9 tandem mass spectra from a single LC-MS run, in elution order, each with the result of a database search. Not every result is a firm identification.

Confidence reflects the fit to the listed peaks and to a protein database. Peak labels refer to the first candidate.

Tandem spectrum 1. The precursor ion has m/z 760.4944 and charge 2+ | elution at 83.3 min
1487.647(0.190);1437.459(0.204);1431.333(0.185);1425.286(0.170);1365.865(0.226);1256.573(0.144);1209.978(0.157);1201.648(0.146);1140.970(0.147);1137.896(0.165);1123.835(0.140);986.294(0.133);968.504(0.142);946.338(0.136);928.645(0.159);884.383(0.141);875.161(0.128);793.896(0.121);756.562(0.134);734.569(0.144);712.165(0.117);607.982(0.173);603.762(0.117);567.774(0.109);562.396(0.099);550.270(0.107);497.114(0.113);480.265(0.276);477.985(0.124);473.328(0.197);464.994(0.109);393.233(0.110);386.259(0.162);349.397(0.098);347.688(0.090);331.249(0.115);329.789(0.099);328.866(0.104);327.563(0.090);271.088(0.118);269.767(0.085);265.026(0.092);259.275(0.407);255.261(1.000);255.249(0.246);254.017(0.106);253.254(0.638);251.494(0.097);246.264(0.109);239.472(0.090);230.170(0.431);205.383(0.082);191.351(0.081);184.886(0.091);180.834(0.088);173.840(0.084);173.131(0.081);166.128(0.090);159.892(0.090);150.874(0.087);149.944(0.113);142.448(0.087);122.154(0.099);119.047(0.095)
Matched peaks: {"y2 +PK[+229.1629]": 473.328, "b1 +[+229.1629]-Y": 393.233, "b2 +S": 480.265, "tag ion": 230.170}
Interpretation: [+229.1629]-YSLPK[+229.1629]PK[+229.1629] (prob. 0.40) or [+229.1629]-YSIPK[+229.1629]PK[+229.1629] (prob. 0.40) or something else (prob. 0.20)

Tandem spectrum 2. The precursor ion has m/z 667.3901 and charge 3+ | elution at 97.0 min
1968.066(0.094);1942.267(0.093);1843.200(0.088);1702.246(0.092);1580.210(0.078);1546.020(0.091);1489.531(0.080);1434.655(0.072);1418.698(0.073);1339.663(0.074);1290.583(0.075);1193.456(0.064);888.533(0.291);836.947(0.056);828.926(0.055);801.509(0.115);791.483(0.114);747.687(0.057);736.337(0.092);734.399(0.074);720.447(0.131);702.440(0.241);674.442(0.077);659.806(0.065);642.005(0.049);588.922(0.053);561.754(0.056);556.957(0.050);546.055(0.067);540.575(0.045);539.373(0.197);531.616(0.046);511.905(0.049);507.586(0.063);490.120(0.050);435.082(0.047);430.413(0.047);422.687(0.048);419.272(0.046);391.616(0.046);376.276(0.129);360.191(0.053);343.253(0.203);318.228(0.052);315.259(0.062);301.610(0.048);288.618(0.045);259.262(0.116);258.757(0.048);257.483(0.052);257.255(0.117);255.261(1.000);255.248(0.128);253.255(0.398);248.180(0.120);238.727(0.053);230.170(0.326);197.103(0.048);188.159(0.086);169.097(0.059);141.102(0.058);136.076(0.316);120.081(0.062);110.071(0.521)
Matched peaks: {"y1 +K[+229.1629]": 376.276, "y5": 720.447, "y6 +A": 791.483, "b1 +[+229.1629]-L": 343.253, "b3 +PV": 539.373, "b4 +Y": 702.440, "b5 +V": 801.509, "b6 +S": 888.533, "a1": 315.259, "a4": 674.442, "internal PVY": 360.191, "imm. H": 110.071, "imm. Y": 136.076, "tag ion": 230.170}
Interpretation: [+229.1629]-LPVYVSHSPAGTSVK[+229.1629] (prob. 0.99)

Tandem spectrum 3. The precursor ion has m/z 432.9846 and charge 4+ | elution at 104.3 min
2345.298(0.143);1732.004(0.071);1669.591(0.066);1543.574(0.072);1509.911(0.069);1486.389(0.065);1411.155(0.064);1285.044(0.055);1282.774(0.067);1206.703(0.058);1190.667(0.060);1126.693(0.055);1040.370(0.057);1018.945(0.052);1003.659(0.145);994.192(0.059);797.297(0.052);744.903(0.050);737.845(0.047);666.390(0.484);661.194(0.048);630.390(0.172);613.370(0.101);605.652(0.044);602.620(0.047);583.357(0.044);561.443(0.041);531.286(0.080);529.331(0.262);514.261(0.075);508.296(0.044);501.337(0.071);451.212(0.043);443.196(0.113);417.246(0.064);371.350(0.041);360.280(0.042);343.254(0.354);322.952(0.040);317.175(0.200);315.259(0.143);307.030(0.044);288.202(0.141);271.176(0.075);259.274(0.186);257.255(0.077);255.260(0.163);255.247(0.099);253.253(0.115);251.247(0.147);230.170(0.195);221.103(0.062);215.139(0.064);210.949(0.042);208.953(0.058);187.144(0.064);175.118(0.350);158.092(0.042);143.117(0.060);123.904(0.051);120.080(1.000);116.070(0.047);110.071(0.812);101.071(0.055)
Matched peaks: {"y1 +R": 175.118, "y2 +L": 288.202, "y3 +E": 417.246, "y4 +N": 531.286, "b1 +[+229.1629]-I": 343.254, "b2 +W": 529.331, "b3 +H": 666.390, "y1-NH3": 158.092, "y2-NH3": 271.176, "y4-NH3": 514.261, "a1": 315.259, "a2": 501.337, "imm. H": 110.071, "imm. F": 120.080, "tag ion": 230.170}
Interpretation: [+229.1629]-IWHHTFFNELR (prob. 0.99)

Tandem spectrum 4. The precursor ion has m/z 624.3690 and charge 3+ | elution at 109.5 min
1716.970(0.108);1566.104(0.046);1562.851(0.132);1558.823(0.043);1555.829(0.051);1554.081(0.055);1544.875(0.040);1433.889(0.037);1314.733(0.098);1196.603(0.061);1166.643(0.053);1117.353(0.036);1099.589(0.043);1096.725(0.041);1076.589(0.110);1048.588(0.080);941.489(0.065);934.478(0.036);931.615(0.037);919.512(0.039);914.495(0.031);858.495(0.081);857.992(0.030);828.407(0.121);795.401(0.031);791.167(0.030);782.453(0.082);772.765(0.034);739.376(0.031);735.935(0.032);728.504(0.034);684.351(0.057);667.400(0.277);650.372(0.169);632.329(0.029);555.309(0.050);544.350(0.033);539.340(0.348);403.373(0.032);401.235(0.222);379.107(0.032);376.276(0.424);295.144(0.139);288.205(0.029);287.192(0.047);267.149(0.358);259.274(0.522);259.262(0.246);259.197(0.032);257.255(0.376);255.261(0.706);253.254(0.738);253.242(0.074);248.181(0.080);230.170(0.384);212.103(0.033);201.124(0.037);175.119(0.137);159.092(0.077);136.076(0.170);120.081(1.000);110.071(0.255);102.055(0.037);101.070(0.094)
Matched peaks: {"y1 +R": 175.119, "y2 +I": 288.205, "y11++": 735.935, "b1 +[+229.1629]-G": 287.192, "b2 +N": 401.235, "b4 +PG": 555.309, "b5 +E": 684.351, "b7 +SG": 828.407, "b8 +I": 941.489, "a1": 259.197, "imm. E": 102.055, "imm. W": 159.092, "tag ion": 230.170}
Interpretation: [+229.1629]-GNPGESGIWK[+229.1629]VIR (prob. 0.90)

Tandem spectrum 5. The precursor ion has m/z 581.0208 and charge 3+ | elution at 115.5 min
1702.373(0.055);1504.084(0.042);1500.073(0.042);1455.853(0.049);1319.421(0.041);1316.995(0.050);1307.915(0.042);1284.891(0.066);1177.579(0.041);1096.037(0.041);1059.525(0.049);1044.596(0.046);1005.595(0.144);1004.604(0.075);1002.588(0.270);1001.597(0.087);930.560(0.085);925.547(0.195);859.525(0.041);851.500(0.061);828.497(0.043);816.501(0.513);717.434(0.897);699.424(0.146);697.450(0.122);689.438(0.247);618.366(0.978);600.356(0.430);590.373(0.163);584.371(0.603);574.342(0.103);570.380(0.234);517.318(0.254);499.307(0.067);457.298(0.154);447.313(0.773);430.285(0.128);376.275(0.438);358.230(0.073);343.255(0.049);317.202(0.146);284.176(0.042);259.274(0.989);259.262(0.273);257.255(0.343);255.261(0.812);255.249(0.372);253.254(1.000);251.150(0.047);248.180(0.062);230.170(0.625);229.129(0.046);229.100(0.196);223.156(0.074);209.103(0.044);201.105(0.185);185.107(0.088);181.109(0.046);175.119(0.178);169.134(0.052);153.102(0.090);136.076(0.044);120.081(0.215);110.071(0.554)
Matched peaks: {"y1 +K[+229.1629]": 376.275, "y2 +A": 447.313, "y3 +H": 584.371, "y4 +L": 697.450, "y5 +M": 828.497, "y6 +P": 925.547, "b1 +[+229.1629]-S": 317.202, "b2 +I": 430.285, "b3 +S": 517.318, "b4 +T": 618.366, "b5 +V": 717.434, "b6 +V": 816.501, "b8 +PM": 1044.596, "y3-NH3++": 284.176, "b3-H2O": 499.307, "b4-H2O": 600.356, "b5-H2O": 699.424, "a4": 590.373, "a5": 689.438, "internal HA-CO": 181.109, "internal PM-CO": 201.105, "internal HA": 209.103, "internal LH-CO": 223.156, "internal PM": 229.100, "internal LH": 251.150, "imm. H": 110.071, "tag ion": 230.170}
Interpretation: [+229.1629]-SISTVVPMLHAK[+229.1629] (prob. 0.99)

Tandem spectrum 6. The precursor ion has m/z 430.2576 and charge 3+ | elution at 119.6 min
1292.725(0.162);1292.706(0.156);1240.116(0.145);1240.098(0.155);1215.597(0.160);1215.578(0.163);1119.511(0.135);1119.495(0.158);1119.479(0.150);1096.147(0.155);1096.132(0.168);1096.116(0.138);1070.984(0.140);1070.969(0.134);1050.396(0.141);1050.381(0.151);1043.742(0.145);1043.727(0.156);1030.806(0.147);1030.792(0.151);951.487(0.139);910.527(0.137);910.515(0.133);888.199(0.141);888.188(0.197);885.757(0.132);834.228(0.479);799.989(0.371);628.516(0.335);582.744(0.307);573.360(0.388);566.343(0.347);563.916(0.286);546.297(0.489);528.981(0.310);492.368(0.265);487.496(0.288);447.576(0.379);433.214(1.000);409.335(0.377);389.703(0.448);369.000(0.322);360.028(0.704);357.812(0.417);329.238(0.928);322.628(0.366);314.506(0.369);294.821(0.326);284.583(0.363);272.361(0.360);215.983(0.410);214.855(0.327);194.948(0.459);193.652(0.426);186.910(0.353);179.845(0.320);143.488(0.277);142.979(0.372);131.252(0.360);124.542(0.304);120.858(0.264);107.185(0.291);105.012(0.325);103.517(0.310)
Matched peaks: {"y4": 433.214, "y5 +I": 546.297, "b1 +[+229.1629]-V": 329.238, "b3 +PF": 573.360}
Interpretation: [+229.1629]-VPFAVIGSNR (prob. 0.90)

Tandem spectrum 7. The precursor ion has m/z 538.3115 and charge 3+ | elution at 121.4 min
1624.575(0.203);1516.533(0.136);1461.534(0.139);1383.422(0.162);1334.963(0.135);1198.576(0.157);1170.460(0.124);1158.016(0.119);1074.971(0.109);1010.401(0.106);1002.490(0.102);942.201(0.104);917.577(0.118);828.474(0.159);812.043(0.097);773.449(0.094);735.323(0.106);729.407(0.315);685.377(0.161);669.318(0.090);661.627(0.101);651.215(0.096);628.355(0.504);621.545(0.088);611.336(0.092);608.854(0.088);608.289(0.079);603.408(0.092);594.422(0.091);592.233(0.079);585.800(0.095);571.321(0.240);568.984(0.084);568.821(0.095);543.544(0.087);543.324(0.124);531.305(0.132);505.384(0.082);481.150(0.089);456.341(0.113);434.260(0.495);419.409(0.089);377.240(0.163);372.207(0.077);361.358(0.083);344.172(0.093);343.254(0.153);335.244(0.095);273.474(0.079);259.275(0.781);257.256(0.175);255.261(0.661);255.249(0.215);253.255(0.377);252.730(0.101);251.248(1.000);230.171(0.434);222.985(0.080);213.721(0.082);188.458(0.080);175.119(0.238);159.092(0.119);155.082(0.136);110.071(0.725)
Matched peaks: {"y1 +R": 175.119, "y4 +GLW": 531.305, "y5 +P": 628.355, "y6 +T": 729.407, "y7 +V": 828.474, "b1 +[+229.1629]-F": 377.240, "b2 +G": 434.260, "b3 +H": 571.321, "y2-NH3": 344.172, "y5-NH3": 611.336, "a3": 543.324, "imm. H": 110.071, "imm. W": 159.092, "tag ion": 230.171}
Interpretation: [+229.1629]-FGHTLVTPGLWR (prob. 0.99)

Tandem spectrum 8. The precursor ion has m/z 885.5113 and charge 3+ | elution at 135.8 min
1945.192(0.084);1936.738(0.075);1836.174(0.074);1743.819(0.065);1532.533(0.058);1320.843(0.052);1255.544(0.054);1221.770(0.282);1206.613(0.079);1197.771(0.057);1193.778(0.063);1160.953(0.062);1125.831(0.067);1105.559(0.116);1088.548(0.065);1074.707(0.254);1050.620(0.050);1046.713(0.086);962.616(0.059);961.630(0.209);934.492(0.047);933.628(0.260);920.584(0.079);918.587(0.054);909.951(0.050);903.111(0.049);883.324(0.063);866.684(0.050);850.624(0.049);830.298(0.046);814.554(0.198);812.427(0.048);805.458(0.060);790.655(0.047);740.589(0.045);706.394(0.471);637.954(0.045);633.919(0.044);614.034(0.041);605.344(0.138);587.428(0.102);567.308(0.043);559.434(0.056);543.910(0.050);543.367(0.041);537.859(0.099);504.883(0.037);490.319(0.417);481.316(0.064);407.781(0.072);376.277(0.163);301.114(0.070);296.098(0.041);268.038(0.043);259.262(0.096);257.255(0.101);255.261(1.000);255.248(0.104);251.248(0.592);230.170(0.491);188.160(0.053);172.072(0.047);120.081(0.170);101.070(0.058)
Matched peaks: {"y1 +K[+229.1629]": 376.277, "y2 +N": 490.319, "y3 +D": 605.344, "y4 +T": 706.394, "y5 +V": 805.458, "y8 +GNE": 1105.559, "y9 +T": 1206.613, "b1 +[+229.1629]-K[+229.1629]": 587.428, "b3 +IN": 814.554, "b3++": 407.781, "b4 +F": 961.630, "b4++": 481.316, "b5 +I": 1074.707, "b5++": 537.859, "b6 +F": 1221.770, "b7 +V": 1320.843, "y8-NH3": 1088.548, "a1": 559.434, "a4": 933.628, "a5": 1046.713, "a6": 1193.778, "internal GNE": 301.114, "imm. Q": 101.070, "imm. F": 120.081, "tag ion": 230.170}
Interpretation: [+229.1629]-K[+229.1629]INFIFVQTGNEVTDNK[+229.1629] (prob. 0.99)

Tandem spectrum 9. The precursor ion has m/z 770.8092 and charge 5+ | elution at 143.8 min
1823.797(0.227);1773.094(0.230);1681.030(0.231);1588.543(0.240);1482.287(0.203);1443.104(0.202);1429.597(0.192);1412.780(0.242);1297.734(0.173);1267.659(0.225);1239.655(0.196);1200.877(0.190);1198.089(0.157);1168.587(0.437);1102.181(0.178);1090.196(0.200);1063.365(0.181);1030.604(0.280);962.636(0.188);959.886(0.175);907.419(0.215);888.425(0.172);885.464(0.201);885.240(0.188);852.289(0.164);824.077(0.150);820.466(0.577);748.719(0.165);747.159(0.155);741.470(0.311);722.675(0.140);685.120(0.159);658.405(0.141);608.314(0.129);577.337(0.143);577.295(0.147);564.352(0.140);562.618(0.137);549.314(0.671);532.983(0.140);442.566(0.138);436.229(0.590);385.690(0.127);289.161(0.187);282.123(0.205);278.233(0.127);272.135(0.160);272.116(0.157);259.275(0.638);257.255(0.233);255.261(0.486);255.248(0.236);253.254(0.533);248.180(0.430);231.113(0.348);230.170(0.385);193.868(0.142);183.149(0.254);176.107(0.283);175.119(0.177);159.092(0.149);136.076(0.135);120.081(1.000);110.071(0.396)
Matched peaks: {"y1 +R": 175.119, "y3 +GG": 289.161, "y4 +F": 436.229, "y8": 820.466, "y10 +PI": 1030.604, "y14": 1412.780, "y3-NH3": 272.135, "y13-H2O": 1297.734, "internal PDWEK[+229.1629]": 885.464, "imm. H": 110.071, "imm. F": 120.081, "imm. W": 159.092, "tag ion": 230.170}
Interpretation: [+229.1629]-FTAPASQC[+57.0215]PNIHPDWEK[+229.1629]PEGVPISAIIFGGR (prob. 0.60) or something else (prob. 0.40)

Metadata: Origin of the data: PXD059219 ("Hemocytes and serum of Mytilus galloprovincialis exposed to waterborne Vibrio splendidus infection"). Sampled organism(s): Mytilus galloprovincialis. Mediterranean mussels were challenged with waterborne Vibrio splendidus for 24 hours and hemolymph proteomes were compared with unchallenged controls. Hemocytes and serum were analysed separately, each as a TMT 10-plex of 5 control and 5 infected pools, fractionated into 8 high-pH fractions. Hemolymph pools centrifuged into hemocytes and serum; urea/thiourea/CHAPS lysis, acetone precipitation, TCEP/IAA, trypsin digestion; TMT-10plex labelling (5 control, 5 infected), high-pH reversed-phase fractionation into 8 fractions; nanoLC-MS/MS on LTQ-Orbitrap Elite. Recorded for this sample: run type: fraction series; material: hemocytes; tmt mix: 5 control and 5 Vibrio splendidus infected pools; fraction: high pH fraction 8. Enzyme: trypsin. Acquired on LTQ Orbitrap Elite.